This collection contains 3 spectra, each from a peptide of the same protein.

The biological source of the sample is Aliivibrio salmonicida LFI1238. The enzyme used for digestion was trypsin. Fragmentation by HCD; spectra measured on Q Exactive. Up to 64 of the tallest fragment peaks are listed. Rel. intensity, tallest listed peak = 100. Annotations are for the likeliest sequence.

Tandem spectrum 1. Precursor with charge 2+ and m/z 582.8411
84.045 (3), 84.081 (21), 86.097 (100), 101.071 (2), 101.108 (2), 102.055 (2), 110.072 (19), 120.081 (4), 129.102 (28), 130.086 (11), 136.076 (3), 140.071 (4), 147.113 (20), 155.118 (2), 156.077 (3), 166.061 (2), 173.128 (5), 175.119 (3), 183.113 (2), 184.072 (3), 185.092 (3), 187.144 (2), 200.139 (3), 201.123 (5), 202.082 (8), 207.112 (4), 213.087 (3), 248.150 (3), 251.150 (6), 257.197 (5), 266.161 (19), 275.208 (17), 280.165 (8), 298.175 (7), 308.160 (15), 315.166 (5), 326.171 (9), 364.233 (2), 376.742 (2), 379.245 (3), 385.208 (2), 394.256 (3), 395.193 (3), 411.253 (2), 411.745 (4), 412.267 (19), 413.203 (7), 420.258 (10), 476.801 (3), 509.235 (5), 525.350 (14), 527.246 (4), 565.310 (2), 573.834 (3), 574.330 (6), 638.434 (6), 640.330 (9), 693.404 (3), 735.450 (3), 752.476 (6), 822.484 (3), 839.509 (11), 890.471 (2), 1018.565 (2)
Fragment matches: 147.113: y1 +K, 275.208: y2 +K, 412.267: y3 +H, 525.350: y4 +I, 638.434: y5 +I, 752.476: y6 +N, 376.742: y6++, 839.509: y7 +S, 420.258: y7++, 476.801: y8++ +I, 213.087: b2 +(-17.03)-QT, 326.171: b3 +I, 413.203: b4 +S, 527.246: b5 +N, 640.330: b6 +I, 890.471: b8 +IH, 1018.565: b9 +K, 129.102: y1-H2O, 130.086: y1-NH3, 257.197: y2-H2O, 394.256: y3-H2O, 735.450: y6-NH3, 822.484: y7-NH3, 411.253: y7-H2O++, 411.745: y7-NH3++, 308.160: b3-H2O, 395.193: b4-H2O, 509.235: b5-H2O, 84.045: a1, 185.092: a2, 298.175: a3, 385.208: a4, 573.834: parent-H2O++, 574.330: parent-NH3++, 173.128: internal IS-CO, 183.113: internal IS-H2O, 184.072: internal SN-H2O, 201.123: internal IS, 202.082: internal SN, 251.150: internal IH, 266.161: internal HK, 315.166: internal ISN, 364.233: internal IIH, 379.245: internal IHK, 84.081: imm K-NH3, 86.097: imm L/I, 101.071: imm Q, 101.108: imm K, 110.072: imm H
Top candidate: (-17.03)-QTISNIIHKK
Match probability: 99%

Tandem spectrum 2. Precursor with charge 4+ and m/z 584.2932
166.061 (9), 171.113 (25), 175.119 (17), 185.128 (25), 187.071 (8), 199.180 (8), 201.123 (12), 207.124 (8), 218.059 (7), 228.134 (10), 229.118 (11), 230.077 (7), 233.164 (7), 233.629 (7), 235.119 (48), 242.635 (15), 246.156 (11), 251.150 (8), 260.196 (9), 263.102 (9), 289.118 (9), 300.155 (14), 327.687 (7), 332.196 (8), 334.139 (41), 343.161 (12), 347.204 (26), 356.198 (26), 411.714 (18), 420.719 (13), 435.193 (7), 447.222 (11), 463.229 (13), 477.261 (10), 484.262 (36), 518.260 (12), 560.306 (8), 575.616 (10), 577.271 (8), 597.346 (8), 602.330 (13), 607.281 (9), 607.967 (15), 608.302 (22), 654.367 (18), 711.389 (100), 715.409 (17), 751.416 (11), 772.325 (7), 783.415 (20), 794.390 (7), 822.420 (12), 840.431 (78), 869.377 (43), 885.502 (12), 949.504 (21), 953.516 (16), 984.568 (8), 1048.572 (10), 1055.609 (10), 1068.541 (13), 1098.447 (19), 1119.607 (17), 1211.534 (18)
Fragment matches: 175.119: y1 +R, 246.156: y2 +A, 347.204: y3 +T, 484.262: y4 +H, 242.635: y4++, 597.346: y5 +L, 654.367: y6 +G, 327.687: y6++, 711.389: y7 +G, 356.198: y7++, 840.431: y8 +E, 420.719: y8++, 953.516: y9 +I, 477.261: y9++, 1068.541: y10 +D, 794.390: y15++, 575.616: y16+++ +H, 607.967: y17+++ +P, 171.113: b2 +GL, 233.629: y4-H2O++, 822.420: y8-H2O, 411.714: y8-H2O++, 187.071: internal EG, 201.123: internal LD-CO, 207.124: internal PH-CO, 228.134: internal IN, 229.118: internal LD, 230.077: internal ND, 235.119: internal PH, 251.150: internal HL, 263.102: internal FD, 343.161: internal IND, 463.229: internal DPHL, 607.281: internal PHLDGS, 608.302: y17+++ isotope
Top candidate: GLINDPHLDGSFDIEGGLHTAR
Match probability: 99%
Likely also present: AIDAFIAVGKDM(+15.99)EIIK, charge 3, m/z 583.99; its peaks: 185.128: b2, 260.196: y2, 300.155: b3, 518.260: b5, 949.504: y8, 1048.572: y9, 1119.607: y10

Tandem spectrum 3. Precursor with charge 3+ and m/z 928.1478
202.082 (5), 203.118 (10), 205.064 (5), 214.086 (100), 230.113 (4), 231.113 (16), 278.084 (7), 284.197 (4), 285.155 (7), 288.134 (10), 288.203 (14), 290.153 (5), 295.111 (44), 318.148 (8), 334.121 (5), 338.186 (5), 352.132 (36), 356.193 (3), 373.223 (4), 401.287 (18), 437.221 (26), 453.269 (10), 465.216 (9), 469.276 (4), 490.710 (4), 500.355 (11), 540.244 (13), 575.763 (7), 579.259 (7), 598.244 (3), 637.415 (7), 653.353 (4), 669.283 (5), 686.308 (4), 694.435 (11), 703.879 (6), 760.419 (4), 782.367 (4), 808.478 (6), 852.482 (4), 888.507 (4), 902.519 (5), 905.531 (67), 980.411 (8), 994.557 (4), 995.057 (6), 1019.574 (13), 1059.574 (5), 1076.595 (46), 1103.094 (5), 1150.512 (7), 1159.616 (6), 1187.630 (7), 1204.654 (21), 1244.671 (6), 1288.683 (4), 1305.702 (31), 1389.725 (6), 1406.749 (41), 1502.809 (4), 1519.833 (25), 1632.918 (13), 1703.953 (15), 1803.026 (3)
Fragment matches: 288.203: y2 +LR, 401.287: y3 +I, 500.355: y4 +V, 637.415: y5 +H, 694.435: y6 +G, 808.478: y7 +N, 905.531: y8 +P, 453.269: y8++, 1019.574: y9 +N, 1076.595: y10 +G, 1204.654: y11 +Q, 1305.702: y12 +T, 653.353: y12++, 1406.749: y13 +T, 703.879: y13++, 1519.833: y14 +L, 760.419: y14++, 1632.918: y15 +L, 1703.953: y16 +A, 852.482: y16++, 1803.026: y17 +V, 994.557: y19++ +GQ, 1159.616: y22++ +NSE, 1244.671: y24++ +GI, 295.111: b2 +FM(+15.99), 352.132: b3 +G, 465.216: b4 +I, 579.259: b5 +N, 980.411: b9, 1150.512: b11 +VA, 888.507: y8-NH3, 1059.574: y10-NH3, 1187.630: y11-NH3, 1288.683: y12-NH3, 1389.725: y13-NH3, 1502.809: y14-NH3, 231.113: b2-CH4SO, 288.134: b3-CH4SO, 334.121: b3-H2O, 437.221: a4, 202.082: internal NS, 205.064: internal M(+15.99)G, 230.113: internal TQ, 284.197: internal VAL, 285.155: internal GIN, 318.148: internal M(+15.99)GI, 356.193: internal GQVA, 995.057: y19++ isotope
Top candidate: FM(+15.99)GINSEGQVALLTTQGNPNGHVILR
Match probability: 99%

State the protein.
Phospho-2-dehydro-3-deoxyheptonate aldolase (aroF, B6EGC3).

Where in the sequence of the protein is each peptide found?
QTISNIIHKK (42-51), GLINDPHLDGSFDIEGGLHTAR (107-128), FMGINSEGQVALLTTQGNPNGHVILR (210-235).

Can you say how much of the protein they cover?
16% of the protein: 58 of 357 residues.